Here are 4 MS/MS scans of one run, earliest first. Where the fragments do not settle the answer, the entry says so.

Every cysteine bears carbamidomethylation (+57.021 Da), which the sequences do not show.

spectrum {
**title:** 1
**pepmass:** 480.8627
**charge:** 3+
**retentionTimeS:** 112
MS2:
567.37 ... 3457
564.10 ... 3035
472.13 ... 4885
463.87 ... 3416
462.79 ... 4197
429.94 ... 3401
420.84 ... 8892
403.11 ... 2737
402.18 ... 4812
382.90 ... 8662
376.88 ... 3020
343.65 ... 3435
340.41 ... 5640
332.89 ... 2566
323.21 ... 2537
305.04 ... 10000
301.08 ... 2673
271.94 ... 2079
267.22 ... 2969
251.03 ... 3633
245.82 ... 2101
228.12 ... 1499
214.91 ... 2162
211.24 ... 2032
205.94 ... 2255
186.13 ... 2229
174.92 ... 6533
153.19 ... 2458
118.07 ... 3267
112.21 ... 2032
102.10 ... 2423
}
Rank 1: no confident match

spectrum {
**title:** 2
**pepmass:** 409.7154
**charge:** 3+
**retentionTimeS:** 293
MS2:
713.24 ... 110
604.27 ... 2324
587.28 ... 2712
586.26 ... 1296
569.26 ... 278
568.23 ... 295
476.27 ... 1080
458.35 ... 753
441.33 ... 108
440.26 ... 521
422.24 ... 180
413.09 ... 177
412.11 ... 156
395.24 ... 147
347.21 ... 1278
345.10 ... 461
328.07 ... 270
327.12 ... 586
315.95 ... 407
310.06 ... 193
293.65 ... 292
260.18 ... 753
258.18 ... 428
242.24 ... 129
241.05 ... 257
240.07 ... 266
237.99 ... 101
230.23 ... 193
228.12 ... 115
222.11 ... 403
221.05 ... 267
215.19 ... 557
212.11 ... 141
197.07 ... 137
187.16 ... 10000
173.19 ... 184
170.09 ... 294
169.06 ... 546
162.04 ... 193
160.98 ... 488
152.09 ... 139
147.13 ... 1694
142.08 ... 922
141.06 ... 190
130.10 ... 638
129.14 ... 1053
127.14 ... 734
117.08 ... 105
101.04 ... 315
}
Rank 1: none found

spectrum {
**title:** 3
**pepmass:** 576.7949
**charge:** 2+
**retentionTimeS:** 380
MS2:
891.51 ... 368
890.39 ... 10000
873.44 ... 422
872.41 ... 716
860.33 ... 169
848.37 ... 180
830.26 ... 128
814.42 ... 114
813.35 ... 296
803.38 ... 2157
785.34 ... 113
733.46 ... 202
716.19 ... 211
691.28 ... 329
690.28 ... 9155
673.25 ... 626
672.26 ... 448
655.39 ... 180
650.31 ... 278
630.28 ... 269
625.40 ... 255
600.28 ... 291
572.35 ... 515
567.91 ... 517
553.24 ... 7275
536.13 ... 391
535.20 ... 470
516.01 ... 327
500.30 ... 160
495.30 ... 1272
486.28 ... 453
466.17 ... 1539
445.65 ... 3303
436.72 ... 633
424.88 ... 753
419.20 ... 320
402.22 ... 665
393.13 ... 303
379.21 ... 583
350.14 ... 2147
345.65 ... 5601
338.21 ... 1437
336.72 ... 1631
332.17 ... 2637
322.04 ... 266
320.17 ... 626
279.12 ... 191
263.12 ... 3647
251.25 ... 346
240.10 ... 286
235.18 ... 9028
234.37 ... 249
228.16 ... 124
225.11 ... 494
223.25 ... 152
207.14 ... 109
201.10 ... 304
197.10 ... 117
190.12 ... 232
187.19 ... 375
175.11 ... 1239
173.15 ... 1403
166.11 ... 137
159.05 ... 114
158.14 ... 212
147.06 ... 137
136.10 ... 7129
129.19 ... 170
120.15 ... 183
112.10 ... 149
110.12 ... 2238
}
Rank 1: unknown

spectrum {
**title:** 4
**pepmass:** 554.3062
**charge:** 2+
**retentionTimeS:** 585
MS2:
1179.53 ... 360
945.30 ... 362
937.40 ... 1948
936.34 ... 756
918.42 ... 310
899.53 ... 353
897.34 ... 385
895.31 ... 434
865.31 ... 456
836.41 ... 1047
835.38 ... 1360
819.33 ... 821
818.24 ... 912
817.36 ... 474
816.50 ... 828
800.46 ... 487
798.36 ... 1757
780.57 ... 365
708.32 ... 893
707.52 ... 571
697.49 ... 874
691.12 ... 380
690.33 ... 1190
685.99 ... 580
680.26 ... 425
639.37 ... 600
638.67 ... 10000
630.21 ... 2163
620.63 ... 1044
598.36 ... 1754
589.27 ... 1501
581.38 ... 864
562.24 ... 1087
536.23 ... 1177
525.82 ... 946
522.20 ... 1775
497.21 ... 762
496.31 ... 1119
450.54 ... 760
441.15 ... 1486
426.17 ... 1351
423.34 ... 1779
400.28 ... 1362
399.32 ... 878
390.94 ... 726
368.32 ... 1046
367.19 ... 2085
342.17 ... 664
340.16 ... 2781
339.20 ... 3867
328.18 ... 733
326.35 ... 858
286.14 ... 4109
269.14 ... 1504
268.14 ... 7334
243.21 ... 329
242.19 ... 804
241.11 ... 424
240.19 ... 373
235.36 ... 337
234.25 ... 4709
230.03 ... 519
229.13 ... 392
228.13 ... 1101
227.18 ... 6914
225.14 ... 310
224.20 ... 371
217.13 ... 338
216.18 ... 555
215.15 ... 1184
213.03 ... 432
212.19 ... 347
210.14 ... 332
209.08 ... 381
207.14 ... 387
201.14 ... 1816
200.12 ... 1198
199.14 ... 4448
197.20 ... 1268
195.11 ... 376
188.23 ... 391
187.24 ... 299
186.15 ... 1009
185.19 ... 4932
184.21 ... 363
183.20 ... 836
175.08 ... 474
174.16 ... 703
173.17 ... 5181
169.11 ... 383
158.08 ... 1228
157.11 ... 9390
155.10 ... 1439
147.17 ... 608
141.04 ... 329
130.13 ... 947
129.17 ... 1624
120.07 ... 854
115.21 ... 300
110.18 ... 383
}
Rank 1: no reliable match

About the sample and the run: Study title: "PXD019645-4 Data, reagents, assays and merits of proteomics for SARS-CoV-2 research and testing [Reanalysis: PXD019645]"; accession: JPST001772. Digestion protease: trypsin. The instrument used was Orbitrap Fusion Lumos. Low-resolution MS/MS; allow 0.5 m/z on fragment masses.